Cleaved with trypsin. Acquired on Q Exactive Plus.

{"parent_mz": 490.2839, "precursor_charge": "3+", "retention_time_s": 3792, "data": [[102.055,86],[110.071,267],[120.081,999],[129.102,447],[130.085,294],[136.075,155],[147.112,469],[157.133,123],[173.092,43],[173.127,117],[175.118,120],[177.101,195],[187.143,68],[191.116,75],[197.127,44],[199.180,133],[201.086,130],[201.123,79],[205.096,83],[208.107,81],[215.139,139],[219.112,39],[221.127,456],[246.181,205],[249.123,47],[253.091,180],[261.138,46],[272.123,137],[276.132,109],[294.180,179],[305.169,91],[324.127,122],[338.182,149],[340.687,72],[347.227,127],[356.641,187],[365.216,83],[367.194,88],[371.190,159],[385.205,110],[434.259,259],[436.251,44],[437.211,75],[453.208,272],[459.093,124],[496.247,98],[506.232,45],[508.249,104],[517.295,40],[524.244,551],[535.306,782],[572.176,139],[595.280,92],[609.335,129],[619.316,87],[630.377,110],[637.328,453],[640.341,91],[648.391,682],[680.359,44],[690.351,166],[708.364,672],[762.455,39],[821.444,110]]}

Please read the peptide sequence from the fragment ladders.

The precursor ion (m/z 490.2839, charge 3+) has a neutral mass of 1467.830 Da.

The y series goes from the C-terminus, and its starting value is water plus a proton (19.018):
y1 147.112: +128.094 = K
y2 246.181: +99.069 = V
y3 347.227: +101.046 = T
y4 434.259: +87.032 = S
y5 535.306: +101.047 = T
y6 648.391: +113.085 = L/I
From the last y ion to the intact peptide (MH+): 820.45 = an open gap

Reading the b ions from the N-terminus, with a proton (1.007) as the start:
b2 201.123: +200.116 = a mass that would fit L/I + S, or T + V
b3 338.182: +137.059 = H
b4 453.208: +115.026 = D
b5 524.244: +71.036 = A
b6 637.328: +113.084 = L/I
b7 708.364: +71.036 = A
b8 821.444: +113.080 = L/I

From these steps alone: [gap 200.116]HDALALLTSTVK. Leu and Ile weigh the same, so both are written L.

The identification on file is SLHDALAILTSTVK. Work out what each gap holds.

200.116 Da is SL, whose residues add up to 200.116.
The whole peptide comes to 1467.830 Da, against 1467.830 measured.

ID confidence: almost certain
Assigned peaks:
* 110.07 = immonium H
* 129.10 = y1-18
* 130.09 = y1-17
* 147.11 = y1
* 173.13 = a2
* 187.14 = int(LT-28)
* 197.13 = int(LT-18)
* 201.12 = b2
* 215.14 = int(LT)
* 246.18 = y2
* 253.09 = int(HD)
* 324.13 = int(HDA)
* 338.18 = b3
* 347.23 = y3
* 371.19 = int(DALA)
* 434.26 = y4
* 437.21 = int(LHDA)
* 453.21 = b4
* 496.25 = a5
* 506.23 = b5-18
* 517.30 = y5-18
* 524.24 = b5
* 535.31 = y5
* 609.34 = a6
* 619.32 = b6-18
* 630.38 = y6-18
* 637.33 = b6
* 648.39 = y6
* 690.35 = b7-18
* 708.36 = b7
* 821.44 = b8